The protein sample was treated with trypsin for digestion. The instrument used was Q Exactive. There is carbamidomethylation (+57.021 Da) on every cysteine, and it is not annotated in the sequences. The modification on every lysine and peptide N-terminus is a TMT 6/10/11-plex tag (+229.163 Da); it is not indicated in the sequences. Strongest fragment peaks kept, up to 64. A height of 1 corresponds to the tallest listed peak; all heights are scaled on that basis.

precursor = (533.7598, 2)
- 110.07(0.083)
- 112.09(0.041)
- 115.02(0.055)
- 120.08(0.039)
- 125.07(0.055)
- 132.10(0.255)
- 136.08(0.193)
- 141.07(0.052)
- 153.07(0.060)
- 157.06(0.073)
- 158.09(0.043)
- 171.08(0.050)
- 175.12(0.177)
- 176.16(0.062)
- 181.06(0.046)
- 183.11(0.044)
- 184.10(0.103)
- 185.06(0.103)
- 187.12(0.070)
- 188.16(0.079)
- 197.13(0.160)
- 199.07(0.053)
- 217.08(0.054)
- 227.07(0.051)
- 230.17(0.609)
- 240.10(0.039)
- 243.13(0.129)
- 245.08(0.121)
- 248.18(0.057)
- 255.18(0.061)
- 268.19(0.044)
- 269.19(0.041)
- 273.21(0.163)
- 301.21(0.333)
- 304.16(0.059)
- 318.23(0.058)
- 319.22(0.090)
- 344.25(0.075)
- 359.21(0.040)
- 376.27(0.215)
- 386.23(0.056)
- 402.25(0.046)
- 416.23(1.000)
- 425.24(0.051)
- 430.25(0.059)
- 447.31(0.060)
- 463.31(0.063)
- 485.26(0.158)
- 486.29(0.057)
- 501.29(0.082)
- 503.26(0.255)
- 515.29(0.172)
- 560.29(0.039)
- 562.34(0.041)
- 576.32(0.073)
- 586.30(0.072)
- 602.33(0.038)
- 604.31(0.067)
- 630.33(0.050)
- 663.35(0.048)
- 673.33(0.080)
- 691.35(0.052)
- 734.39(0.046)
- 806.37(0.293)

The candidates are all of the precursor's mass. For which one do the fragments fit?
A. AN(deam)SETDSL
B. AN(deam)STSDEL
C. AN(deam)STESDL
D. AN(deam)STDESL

Answer: B
Totals of matched b and y ions: 4 for A, 7 for B, 5 for C and 5 for D.

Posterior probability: 99%
Ion assignments: y1 = 132.10, int. DE-CO = 217.08, int. DE-H2O = 227.07, cleaved tag = 230.17, y2-H2O = 243.13, int. DE = 245.08, a1 = 273.21, b1 = 301.21, b2 = 416.23, b3-H2O = 485.26, b3 = 503.26, a4 = 576.32, b4-H2O = 586.30, b4 = 604.31, a5 = 663.35, b5-H2O = 673.33, b5 = 691.35, b6 = 806.37